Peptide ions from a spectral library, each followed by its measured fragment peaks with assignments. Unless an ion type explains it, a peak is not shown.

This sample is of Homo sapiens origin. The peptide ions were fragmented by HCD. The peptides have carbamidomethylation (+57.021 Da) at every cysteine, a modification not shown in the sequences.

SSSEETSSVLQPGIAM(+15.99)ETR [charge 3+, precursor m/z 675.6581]
155.082,11 (int PG)
175.072,6 (b2+)
175.119,7 (y1+)
242.150,17 (int LQ)
276.168,11 (y2+)
413.724,8 (y8-CH4SO++)
445.725,59 (y8++)
520.191,6 (b5+)
552.243,4 (y4+)
559.287,15 (y5-CH4SO+)
623.282,25 (y5+)
729.389,8 (y7-CH4SO+)
736.369,7 (y6+)
777.288,10 (b8-H2O+)
793.390,15 (y7+)
826.443,53 (y8-CH4SO+)
876.360,13 (b9-H2O+)
890.442,100 (y8+)
894.368,7 (b9+)
1001.469,7 (y9-NH3+)
Chance of being right: 0.99